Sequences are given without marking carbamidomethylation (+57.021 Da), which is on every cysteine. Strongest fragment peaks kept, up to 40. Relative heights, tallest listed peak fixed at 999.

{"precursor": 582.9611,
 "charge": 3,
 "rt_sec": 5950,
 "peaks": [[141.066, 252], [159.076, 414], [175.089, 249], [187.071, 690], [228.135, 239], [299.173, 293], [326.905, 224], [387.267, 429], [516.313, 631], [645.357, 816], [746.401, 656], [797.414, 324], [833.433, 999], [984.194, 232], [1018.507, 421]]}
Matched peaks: 387.267 y3 +LRV | 516.313 y4 +E | 645.357 y5 +E | 746.401 y6 +T | 833.433 y7 +S | 1018.507 y9 +GQ | 187.071 b2 +GE | 159.076 a2 | 228.135 internal VQ | 299.173 internal VQA
Best candidate: GEVQAMLGQSTEELRV
Probability: 90%
Modified residues: none
Molecular formula: C72H123N21O27S
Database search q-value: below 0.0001
Taxon: Homo sapiens
Specificity: one end was not made by the enzyme
Residues whose order the peaks leave open: G1-E2, V3-L7, G8-Q9, L14-V16

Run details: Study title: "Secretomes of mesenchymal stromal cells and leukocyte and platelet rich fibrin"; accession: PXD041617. The material is from Homo sapiens. The study compares the secreted proteome of human bone marrow mesenchymal stromal cells with that of leukocyte- and platelet-rich fibrin, an established growth-factor therapy, in the context of wound healing and regeneration. Conditioned media from three donors per group were analysed by label-free quantitative proteomics, with an additional pooled sample per group. The sample: material: L-PRF conditioned medium; extract: conditioned medium, 3 kDa ultrafiltration. The digestion used trypsin. These are HCD spectra acquired on LTQ Orbitrap Elite.